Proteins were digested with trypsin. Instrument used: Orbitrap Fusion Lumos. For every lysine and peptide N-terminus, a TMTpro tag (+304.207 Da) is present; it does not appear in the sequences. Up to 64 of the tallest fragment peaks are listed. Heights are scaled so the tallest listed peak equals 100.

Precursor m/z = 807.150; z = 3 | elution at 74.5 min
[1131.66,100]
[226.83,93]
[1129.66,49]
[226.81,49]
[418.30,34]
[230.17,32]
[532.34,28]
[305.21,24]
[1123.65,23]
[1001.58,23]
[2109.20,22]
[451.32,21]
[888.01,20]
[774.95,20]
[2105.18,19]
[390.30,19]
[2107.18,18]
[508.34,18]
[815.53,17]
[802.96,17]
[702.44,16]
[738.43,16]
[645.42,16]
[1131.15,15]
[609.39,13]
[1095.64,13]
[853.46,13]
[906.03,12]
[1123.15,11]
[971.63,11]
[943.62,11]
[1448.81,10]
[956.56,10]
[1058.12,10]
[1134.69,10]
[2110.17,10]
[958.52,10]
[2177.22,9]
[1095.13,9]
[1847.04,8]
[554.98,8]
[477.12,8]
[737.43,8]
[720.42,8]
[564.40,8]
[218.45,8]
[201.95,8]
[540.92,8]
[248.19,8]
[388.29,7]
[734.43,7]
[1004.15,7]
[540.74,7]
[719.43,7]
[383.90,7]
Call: INLGIGVYKDETGK, probability 99%
PTMs: only the fixed ones
Theoretical neutral mass: 2418.4304 Da
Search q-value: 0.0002
Precursor neutral mass: 2418.428 Da
Order not fixed by the main ion series: G6-V7
Annotated peaks: cleaved tag 305.21, a1 390.30, b1 418.30, y1 451.32, y2 508.34, b2 532.34, y3 609.39, b3 645.42, b4 702.44, y4-18 720.42, y4 738.43, y9(2+) 802.96, b5 815.53, y5 853.46, y11(2+) 888.01, b11(2+) 906.03, a7 943.62, b12(2+) 956.56, b7 971.63, y13(2+) 1001.58, b8 1134.69, y7 1448.81